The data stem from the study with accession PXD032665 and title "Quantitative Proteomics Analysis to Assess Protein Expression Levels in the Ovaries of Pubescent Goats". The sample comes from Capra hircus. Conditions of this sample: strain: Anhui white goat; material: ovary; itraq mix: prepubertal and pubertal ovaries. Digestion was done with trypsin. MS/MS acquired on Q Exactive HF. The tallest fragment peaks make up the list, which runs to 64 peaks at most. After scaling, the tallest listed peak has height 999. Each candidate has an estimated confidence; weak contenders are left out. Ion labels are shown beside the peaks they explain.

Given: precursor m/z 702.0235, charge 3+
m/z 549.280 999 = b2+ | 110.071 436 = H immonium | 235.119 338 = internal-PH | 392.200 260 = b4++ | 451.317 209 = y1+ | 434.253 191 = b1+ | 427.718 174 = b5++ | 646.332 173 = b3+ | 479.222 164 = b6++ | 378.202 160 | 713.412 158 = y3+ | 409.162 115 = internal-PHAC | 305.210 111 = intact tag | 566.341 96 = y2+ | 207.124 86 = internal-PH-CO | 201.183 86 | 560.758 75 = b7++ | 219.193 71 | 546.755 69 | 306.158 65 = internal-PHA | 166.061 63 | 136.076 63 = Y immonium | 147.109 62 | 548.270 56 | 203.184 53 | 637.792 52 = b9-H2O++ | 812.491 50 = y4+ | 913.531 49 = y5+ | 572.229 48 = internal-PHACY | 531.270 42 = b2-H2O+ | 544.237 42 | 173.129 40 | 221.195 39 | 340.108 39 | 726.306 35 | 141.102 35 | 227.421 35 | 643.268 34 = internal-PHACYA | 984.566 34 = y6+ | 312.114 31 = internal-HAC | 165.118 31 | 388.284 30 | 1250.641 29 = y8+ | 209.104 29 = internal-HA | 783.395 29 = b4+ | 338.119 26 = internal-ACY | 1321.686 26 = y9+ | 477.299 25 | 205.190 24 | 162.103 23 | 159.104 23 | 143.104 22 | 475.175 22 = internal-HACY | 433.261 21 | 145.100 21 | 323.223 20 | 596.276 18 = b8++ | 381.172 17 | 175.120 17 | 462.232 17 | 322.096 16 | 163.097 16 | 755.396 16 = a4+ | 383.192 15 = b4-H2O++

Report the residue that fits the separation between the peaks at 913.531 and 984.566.
Measured gap 71.035 versus residue mass 71.037: a match to alanine (A).

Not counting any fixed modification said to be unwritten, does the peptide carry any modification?
Yes. Modification list: an iTRAQ 8-plex tag on the N-terminus and an iTRAQ 8-plex tag on K13.

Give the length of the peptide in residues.
A total of 13 residues.

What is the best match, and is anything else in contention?
(+304.21)-EDPHACYATVFDK(+304.21), probability 99%

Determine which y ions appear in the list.
y1, y2, y3, y4, y5, y6, y8 and y9.

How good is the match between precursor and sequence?
Since the calculated m/z is 702.0258, the error works out to -3.3 ppm.

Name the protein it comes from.
Albumin (B3VHM9), residues 363 to 375 (not unique: other genes encoding it, 1).